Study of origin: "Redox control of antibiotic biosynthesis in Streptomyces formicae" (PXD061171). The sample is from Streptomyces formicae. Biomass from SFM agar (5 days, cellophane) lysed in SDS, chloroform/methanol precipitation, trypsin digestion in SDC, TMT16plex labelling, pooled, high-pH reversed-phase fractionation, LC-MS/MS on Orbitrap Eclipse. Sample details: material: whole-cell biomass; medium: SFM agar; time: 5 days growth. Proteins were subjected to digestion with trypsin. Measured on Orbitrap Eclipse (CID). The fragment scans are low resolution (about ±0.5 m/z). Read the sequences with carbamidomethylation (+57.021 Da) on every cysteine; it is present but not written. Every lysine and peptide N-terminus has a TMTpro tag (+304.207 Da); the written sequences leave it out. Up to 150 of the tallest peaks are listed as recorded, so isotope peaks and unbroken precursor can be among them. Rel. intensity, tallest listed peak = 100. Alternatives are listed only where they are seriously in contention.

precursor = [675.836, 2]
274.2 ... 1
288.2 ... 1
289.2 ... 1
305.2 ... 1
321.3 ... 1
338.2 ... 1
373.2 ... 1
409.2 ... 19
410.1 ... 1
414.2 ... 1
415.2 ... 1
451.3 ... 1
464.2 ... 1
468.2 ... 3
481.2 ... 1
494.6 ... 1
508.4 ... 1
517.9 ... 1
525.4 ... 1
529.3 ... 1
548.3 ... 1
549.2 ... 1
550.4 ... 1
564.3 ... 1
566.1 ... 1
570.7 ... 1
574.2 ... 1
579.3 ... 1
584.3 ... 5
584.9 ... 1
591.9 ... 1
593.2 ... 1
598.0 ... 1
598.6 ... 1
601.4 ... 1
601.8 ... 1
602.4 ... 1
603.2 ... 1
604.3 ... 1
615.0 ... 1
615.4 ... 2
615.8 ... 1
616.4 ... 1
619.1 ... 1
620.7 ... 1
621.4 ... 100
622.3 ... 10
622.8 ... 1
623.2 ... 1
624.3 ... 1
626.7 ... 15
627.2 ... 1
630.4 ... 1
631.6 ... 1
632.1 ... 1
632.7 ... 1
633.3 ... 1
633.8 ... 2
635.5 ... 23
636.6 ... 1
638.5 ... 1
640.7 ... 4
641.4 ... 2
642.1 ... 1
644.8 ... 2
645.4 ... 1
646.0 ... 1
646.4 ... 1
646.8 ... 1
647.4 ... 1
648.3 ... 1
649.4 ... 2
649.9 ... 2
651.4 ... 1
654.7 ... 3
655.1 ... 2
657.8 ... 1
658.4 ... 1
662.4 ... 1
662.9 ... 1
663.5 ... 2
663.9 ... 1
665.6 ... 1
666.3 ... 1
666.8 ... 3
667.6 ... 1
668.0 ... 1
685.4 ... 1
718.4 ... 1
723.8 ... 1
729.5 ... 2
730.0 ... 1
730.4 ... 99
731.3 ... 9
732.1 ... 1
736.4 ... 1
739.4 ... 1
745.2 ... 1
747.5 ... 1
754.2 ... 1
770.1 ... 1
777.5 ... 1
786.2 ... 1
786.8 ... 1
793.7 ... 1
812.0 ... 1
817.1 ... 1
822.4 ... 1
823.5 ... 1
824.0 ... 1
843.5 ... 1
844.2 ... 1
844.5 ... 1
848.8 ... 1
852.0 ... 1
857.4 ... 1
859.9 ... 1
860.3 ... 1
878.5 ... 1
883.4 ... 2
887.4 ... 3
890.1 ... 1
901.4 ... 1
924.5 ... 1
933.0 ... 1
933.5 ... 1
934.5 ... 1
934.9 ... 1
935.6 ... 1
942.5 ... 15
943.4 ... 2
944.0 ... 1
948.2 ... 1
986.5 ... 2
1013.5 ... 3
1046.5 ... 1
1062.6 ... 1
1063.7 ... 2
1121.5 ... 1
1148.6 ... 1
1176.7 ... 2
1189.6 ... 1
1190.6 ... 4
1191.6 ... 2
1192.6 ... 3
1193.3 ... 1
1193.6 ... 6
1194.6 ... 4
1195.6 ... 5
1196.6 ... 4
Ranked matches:
* YFDPDAYR (prob. 95%)
Monoisotopic mass: 1349.6577 Da
Matched intensity: 60%
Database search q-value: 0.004
Protein: Proline iminopeptidase (KY5_1937c, A0A291Q637)
Species: Streptomyces formicae
Precursor neutral mass: 1349.657 Da
Order not shown by the fragments: F2-D3, P4-D5
Marked peaks:
mz,ion
621.4,y5
730.4,b3
409.2,y3
942.5,b5
622.3,y5+i
731.3,b3+i
666.8,p-H2O(2+)
468.2,b1
1013.5,b6
1176.7,b7
943.4,b5+i
410.1,y3+i